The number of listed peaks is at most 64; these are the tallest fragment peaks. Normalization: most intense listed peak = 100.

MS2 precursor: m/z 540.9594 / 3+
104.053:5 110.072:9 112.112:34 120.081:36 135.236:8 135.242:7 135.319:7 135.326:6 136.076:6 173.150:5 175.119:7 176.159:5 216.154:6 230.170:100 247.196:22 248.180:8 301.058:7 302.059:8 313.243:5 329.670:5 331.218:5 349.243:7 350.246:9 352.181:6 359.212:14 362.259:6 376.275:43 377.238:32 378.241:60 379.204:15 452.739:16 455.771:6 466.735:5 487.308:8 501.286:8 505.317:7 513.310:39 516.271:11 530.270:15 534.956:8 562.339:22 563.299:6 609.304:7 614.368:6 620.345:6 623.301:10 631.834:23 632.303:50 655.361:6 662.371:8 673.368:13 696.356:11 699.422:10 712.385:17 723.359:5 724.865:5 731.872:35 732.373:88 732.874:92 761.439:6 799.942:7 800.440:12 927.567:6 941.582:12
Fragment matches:
230.170  intact tag
376.275  y1
120.081  Imm-F
631.834  y9++
562.339  y3
359.212  b1
662.371  b4
534.956  p-H2O+++
487.308  y2-H2O
505.317  y2
761.439  b5
563.299  b3
331.218  a1
Top hit: (+229.16)-EFGVVFEGEK(+229.16) with a sodium ion in place of a proton (+21.982 Da) (unlocalised) [0.90]
From protein: DUF4198 domain-containing protein (DQK91_11590, A0A6P1ZI31)
Location: 63-72
Organism: Oceanidesulfovibrio marinus
Observed mass: 1619.856 Da

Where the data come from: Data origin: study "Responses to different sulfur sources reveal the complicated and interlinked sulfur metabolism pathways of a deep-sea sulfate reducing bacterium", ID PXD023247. The sample was taken from Oceanidesulfovibrio marinus. Experimental condition: run type: fraction series; strain: CS1; material: cells. Proteolysis: trypsin. The instrument in this experiment was Q Exactive Plus; ions were fragmented by HCD.